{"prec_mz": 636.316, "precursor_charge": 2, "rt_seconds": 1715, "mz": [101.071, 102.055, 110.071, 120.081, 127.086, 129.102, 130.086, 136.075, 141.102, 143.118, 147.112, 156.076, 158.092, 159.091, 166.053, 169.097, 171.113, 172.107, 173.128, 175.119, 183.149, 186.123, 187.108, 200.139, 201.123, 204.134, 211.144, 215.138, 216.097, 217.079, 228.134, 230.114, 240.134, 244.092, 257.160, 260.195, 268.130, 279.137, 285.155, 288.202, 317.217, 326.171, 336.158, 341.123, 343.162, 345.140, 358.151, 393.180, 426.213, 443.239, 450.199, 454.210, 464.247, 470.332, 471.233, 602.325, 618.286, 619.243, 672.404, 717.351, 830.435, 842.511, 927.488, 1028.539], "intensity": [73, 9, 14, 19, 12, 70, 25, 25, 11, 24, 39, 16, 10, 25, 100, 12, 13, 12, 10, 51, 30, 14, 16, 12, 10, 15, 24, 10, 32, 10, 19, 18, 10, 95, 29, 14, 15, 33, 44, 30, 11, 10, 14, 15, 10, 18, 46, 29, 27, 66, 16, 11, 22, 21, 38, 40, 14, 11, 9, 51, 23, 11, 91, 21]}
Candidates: {"[Carbamidomethyl]-ADTPIDANEIR": "low, 60%", "AD[Carbamidomethyl]TPIDANEIR": "very low, 10%"}
Observed mass: 1270.617 Da
Fragment ions (top candidate): 101.071 (a1), 102.055 (imm. E), 158.092 (y1-NH3), 175.119 (y1), 216.097 (a2), 244.092 (b2), 288.202 (y2), 326.171 (internal PID), 345.140 (b3), 464.247 (y8++), 602.325 (y5), 717.351 (y6), 830.435 (y7), 927.488 (y8), 1028.539 (y9)

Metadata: The material is from Arabidopsis thaliana. Experimental condition: material: 7-day-old seedling lysate. The sample was digested using trypsin. The mass spectrometer was Q Exactive HF-X.